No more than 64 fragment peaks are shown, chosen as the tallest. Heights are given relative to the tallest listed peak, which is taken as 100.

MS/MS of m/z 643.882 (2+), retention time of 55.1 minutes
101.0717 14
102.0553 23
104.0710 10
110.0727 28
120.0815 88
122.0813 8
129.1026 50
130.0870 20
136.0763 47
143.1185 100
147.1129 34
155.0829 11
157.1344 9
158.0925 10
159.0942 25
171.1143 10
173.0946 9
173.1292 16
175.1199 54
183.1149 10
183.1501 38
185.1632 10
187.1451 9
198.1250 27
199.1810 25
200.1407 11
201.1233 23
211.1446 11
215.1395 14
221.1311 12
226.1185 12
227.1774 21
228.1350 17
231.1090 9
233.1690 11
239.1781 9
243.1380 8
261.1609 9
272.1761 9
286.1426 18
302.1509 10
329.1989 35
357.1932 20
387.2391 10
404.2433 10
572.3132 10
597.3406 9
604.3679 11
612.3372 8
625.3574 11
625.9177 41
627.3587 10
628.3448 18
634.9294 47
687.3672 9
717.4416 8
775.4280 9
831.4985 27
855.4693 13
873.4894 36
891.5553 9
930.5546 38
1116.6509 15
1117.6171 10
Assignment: (cam)-IWVNISLSGIK, probability 0.85
Formula: C60H99N15O16
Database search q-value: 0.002
Protein match: Disabled homolog 2 (DAB2, P98082)
Peak labels:
m/z 129.1026: y1-H2O+
m/z 130.0870: y1-NH3+
m/z 143.1185: a1+
m/z 147.1129: y1+
m/z 159.0942: W immonium
m/z 171.1143: b1+
m/z 329.1989: a2+
m/z 357.1932: b2+
m/z 404.2433: y4+
m/z 604.3679: y6+
m/z 717.4416: y7+
m/z 831.4985: y8+
m/z 930.5546: y9+
m/z 1116.6509: y10+

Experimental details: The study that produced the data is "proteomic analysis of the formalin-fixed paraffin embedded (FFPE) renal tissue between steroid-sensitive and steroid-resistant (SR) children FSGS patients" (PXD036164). Sample species: Homo sapiens. Experimental condition: material: kidney biopsy, formalin-fixed paraffin-embedded; clinical group: focal segmental glomerulosclerosis (children). enzyme=trypsin. Acquisition: HCD on Q Exactive HF.